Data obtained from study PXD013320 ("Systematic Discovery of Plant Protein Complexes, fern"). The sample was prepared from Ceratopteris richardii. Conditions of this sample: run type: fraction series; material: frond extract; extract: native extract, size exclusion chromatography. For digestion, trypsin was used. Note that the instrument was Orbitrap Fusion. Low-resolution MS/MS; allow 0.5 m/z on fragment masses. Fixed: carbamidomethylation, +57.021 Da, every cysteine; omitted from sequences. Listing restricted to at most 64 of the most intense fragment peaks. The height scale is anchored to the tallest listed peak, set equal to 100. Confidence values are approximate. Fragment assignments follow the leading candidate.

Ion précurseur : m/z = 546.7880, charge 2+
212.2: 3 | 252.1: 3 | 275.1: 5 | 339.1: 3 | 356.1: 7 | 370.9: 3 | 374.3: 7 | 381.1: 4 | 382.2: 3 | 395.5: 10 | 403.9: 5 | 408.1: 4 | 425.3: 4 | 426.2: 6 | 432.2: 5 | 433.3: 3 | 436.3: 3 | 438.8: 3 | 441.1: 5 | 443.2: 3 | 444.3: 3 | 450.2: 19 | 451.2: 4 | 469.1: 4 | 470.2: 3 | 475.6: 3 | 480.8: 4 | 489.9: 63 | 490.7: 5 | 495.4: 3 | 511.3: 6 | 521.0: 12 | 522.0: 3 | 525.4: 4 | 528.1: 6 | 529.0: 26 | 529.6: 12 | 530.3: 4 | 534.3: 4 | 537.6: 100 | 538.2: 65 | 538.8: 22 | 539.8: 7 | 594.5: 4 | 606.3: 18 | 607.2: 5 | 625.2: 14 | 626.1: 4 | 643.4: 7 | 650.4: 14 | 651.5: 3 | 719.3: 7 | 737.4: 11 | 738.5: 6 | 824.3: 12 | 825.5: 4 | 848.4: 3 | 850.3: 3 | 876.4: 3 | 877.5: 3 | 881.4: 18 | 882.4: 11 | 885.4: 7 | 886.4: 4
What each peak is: 275.1 (y(3) +GAK), 374.3 (y(4) +V), 650.4 (y(6) +IY), 737.4 (y(7) +S), 824.3 (y(8) +S), 881.4 (y(9) +G), 489.9 (y(10)++ +P), 212.2 (b(2) +NP), 356.1 (b(4) +GS), 443.2 (b(5) +S), 719.3 (b(7) +IY), 252.1 (b(3)-NH3), 339.1 (b(4)-NH3), 426.2 (b(5)-NH3), 537.6 (parent-H2O++), 651.5 (y(6) iso1), 738.5 (y(7) iso1), 825.5 (y(8) iso1), 882.4 (y(9) iso1)
Proposed sequence: NPGSSIYVGAK
Confidence: 0.99
Chemical formula: C48H77N13O16
Monoisotopic mass: 1091.5611 Da
Bond coverage: 7 of 10
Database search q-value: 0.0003
Protein's organism: Ceratopteris richardii
Neutral mass: 1091.561 Da